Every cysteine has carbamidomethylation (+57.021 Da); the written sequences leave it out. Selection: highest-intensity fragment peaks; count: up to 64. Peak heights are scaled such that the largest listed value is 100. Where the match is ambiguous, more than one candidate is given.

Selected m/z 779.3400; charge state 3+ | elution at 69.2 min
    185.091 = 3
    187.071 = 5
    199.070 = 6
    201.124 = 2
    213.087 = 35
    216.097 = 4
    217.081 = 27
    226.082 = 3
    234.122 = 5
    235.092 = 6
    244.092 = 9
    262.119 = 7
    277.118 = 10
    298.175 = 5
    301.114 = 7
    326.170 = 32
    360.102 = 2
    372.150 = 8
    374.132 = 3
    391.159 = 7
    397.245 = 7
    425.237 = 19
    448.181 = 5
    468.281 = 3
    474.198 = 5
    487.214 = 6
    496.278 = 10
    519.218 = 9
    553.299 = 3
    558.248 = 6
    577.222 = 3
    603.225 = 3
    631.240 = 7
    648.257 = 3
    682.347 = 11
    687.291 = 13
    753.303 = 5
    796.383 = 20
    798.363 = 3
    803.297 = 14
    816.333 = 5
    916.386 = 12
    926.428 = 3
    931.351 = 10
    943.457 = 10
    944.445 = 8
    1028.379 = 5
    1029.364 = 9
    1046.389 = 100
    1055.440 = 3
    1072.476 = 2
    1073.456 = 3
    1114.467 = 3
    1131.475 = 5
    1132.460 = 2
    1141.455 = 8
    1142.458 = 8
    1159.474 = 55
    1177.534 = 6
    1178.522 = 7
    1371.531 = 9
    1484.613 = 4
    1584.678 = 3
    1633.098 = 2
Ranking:
* NEKDAEEDDIPDLVAGENFES (0.99)
PTMs: none | Backbone bonds with an ion: 10 of 20 | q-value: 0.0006 | Source protein: Nascent polypeptide-associated complex subunit beta (SMACR_02877, A0A8S8ZTW5) | Cleavage: one end was not made by the enzyme | Residues the ladder does not order: N1-E2, K3-D4, P11-V14, A15-F19, E20-S21
Interpreted peaks: internal PD-CO (185.091) | internal DA (187.071) | internal PD (213.087) | a2 (216.097) | y2-H2O (217.081) | b2-H2O (226.082) | internal NF-CO (234.122) | y2 (235.092) | b2 (244.092) | internal NF (262.119) | internal FE (277.118) | internal GEN (301.114) | internal DIP (326.170) | internal EDD (360.102) | internal AGEN (372.150) | internal ENF (391.159) | internal PDLV (425.237) | internal GENF (448.181) | b4 (487.214) | internal PDLVA (496.278) | internal PDLVAG (553.299) | b5 (558.248) | b6 (687.291) | y7 (753.303) | b7 (816.333) | b8 (931.351) | b9-H2O (1028.379) | b9-NH3 (1029.364) | b9 (1046.389) | a10 (1131.475) | b10-H2O (1141.455) | b10-NH3 (1142.458) | b10 (1159.474) | y11 (1177.534)

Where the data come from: Sample from Sordaria macrospora. For digestion, trypsin was used.